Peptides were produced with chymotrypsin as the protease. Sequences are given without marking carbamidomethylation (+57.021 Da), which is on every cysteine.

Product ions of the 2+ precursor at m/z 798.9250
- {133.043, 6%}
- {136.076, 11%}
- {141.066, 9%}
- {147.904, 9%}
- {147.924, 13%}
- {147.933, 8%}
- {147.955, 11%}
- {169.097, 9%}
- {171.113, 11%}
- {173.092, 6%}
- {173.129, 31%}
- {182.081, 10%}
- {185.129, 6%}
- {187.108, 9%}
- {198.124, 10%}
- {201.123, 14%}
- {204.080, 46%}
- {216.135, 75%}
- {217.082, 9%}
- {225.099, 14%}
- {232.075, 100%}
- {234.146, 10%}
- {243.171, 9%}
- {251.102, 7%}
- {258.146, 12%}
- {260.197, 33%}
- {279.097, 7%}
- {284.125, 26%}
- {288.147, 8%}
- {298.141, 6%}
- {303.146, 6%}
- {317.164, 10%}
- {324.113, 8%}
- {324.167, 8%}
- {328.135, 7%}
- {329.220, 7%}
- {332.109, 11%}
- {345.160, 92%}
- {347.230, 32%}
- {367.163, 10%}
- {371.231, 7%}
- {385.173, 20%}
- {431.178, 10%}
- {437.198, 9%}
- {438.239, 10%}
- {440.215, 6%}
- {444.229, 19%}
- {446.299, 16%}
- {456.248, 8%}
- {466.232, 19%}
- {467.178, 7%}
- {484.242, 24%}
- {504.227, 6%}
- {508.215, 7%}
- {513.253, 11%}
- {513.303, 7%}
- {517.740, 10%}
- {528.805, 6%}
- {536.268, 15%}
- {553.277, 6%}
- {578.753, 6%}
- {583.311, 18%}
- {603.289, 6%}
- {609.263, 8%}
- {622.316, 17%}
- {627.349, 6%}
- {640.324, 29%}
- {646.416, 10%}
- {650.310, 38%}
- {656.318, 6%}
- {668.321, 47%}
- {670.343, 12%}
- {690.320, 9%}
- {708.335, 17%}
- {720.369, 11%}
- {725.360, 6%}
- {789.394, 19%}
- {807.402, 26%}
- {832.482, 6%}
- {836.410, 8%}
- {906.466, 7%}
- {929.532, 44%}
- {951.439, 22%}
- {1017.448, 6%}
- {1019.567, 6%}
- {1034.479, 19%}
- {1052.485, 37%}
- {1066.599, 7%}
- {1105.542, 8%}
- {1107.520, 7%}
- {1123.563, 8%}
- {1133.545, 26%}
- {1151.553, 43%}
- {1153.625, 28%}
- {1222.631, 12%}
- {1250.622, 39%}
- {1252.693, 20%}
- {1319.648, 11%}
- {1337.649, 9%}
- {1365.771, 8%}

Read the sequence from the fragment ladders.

Precursor record: m/z 798.9250 | charge 2+ | neutral mass 1595.835 Da.

Reading from the C-terminal end, the y series starts at water plus a proton (19.018):
y2 260.197: +241.179 = maybe K + L/I; order not shown
y3 347.230: +87.033 = S
y4 446.299: +99.069 = V
y6 646.416: +200.117 = maybe L/I + S, or T + V; order not shown
y? 832.482: +186.066 = maybe W, or A + D, or E + G; order not shown
y? 929.532: +97.050 = P
y? 1066.599: +137.067 = H
y? 1153.625: +87.026 = S
y? 1252.693: +99.068 = V
y? 1365.771: +113.078 = L/I
What remains between the final y ion and the whole peptide (MH+)? 231.07 = maybe A + C(+57.02); order not shown

b-ion ladder, read starting at the N-terminus, from a single proton (1.007):
b2 232.075: +231.068 = maybe A + C(+57.02); order not shown
b3 345.160: +113.085 = L/I
b4 444.229: +99.069 = V
b6 668.321: +224.092 = maybe H + S; order not shown
b8 836.410: +168.089 = maybe A + P; order not shown
b9 951.439: +115.029 = D
b10 1052.485: +101.046 = T
b11 1151.553: +99.068 = V
b12 1250.622: +99.069 = V
b13 1337.649: +87.027 = S
Between the last b ion and the whole peptide (MH+ - H2O): 241.18 = maybe K + L/I; order not shown

From b 836.410, y 832.482 and the neutral mass: 71.04 = A

What the steps support is (231.068 Da)LVSHPADTVVS(241.179 Da); they leave the rest open. L stands for leucine or isoleucine, which have the same mass.

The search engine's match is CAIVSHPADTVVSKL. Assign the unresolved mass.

C(cam)A weighs 231.068, for the gap of 231.068.
KL weighs 241.179, for the gap of 241.179.
The whole peptide comes to 1595.834 Da, against 1595.835 measured.

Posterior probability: 0.99
Assignments: 232.075 b2; 345.160 b3; 216.135 int. SK; 668.321 b6; 204.080 a2; 929.532 y9; 1151.553 b11; 1250.622 b12; 650.310 b6-H2O; 1052.485 b10; 260.197 y2; 347.230 y3; 173.129 int. TV-CO; 640.324 a6; 1153.625 y11; 1133.545 b11-H2O; 284.125 int. PAD; 484.242 int. PADTV; 951.439 b9; 385.173 int. PADT; 1252.693 y12; 444.229 b4; 1034.479 b10-H2O; 583.311 int. PADTVV; 446.299 y4; 201.123 int. TV; 225.099 int. SH; 1222.631 a12; 513.253 b5-H2O; 1319.648 b13-H2O; 317.164 a3; 517.740 b10-H2O 2+; 198.124 int. SK-H2O; 646.416 y6; 1337.649 b13; 187.108 int. VS; 169.097 int. PA; 217.082 int. DT; 243.171 y2-NH3; 1365.771 y13; 836.410 b8; 1123.563 a11; 324.167 int. VSH; 329.220 y3-H2O; 371.231 int. AIVS; 1066.599 y10; 133.043 a1; 185.129 int. AI; 832.482 y8